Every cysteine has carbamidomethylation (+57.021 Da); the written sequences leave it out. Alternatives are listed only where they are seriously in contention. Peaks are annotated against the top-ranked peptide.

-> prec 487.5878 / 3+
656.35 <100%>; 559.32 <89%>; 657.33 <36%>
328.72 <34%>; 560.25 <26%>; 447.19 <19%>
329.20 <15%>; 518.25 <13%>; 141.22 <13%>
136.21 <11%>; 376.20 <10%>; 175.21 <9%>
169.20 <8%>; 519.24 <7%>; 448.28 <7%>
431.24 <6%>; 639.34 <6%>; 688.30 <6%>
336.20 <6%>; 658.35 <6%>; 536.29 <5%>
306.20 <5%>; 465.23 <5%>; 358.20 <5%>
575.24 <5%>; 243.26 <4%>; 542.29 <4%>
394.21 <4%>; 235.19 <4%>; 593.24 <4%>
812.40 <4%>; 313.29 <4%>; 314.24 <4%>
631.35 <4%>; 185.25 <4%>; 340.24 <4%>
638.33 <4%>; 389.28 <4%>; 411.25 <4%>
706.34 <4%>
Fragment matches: 175.21 is y(1) +R, 431.24 is y(4) +NAA, 559.32 is y(6) +AG, 656.35 is y(7) +P, 328.72 is y(7)++, 812.40 is y(9) +GV, 394.21 is b(3) +ETY, 465.23 is b(4) +A, 536.29 is b(5) +A, 706.34 is b(7) +LG, 542.29 is y(6)-NH3, 639.34 is y(7)-NH3, 376.20 is b(3)-H2O, 447.19 is b(4)-H2O, 518.25 is b(5)-H2O, 631.35 is b(6)-H2O, 136.21 is imm. Y, 448.28 is b(4)-H2O isotope, 560.25 is y(6) isotope, 657.33 is y(7) isotope
Candidates, best first:
  ETYAALGVPAGNAAR [0.99]
PTMs: none
Mass error: -0.3 ppm
Intensity explained: 78%
Bonds covered: 9 of 14
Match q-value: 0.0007
Species: Trichodesmium erythraeum
Order not shown by the fragments: E1-Y3, A10-G11, N12-A14

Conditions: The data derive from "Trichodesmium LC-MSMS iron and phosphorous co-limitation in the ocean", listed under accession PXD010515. The sample comes from Trichodesmium erythraeum IMS101. Sample conditions: strain: IMS101. Proteins were subjected to digestion with trypsin. Which instrument? Orbitrap Fusion. Expect fragment mass errors of up to 0.5 m/z.